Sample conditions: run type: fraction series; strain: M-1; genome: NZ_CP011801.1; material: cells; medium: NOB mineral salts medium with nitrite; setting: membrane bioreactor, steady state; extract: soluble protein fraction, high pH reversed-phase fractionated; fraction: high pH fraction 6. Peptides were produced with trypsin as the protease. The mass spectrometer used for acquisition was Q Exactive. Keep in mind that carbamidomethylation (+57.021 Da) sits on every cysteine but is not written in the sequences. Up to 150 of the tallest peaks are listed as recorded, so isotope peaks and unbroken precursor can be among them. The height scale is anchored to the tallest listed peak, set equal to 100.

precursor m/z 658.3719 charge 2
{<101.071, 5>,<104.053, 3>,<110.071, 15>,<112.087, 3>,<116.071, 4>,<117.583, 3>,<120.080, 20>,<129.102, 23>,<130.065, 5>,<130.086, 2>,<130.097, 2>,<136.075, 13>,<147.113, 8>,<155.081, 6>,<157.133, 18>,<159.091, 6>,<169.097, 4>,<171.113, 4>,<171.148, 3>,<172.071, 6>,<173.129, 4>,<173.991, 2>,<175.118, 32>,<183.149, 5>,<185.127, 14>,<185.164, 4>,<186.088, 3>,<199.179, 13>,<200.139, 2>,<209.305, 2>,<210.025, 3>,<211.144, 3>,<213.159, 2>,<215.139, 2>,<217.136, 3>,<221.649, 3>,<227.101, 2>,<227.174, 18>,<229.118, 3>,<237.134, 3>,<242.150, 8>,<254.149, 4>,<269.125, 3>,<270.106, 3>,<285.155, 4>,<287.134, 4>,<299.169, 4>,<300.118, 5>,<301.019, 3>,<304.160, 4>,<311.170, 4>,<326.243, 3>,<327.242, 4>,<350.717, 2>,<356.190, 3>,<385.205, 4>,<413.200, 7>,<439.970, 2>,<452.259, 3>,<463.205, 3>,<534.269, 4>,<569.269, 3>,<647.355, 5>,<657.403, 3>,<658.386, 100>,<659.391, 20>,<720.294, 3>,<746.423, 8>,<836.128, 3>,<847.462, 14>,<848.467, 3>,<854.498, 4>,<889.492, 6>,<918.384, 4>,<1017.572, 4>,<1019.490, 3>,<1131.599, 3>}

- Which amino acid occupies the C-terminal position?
  Arginine, R.

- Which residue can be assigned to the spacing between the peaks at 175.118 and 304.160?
  The peaks are 129.042 apart, matching glutamate (E) with residue mass 129.043.

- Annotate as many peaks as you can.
  imm. M at 104.053 | imm. R-17 at 112.087 | a2 at 157.133 | y1 at 175.118 | b2 at 185.127 | NGL internal at 285.155 | y2-17 at 287.134 | b3 at 299.169 | y2 at 304.160 | b4 at 356.190 | y4 at 534.269 | y5 at 647.355 | y6 at 746.423 | y7 at 847.462 | y7 M+1 at 848.467 | y9 at 1017.572

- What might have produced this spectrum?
  LANGLTVLMVER
P(correct): 0.99

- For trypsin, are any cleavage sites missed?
  Missed sites: 0.

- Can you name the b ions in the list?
  b2, b3 and b4.

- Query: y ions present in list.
  y1, y2, y4, y5, y6, y7 and y9.

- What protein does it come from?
  Putative Peptidase M16 (NITMOv2_4603, A0A0K2GJ59), residues 60 to 71.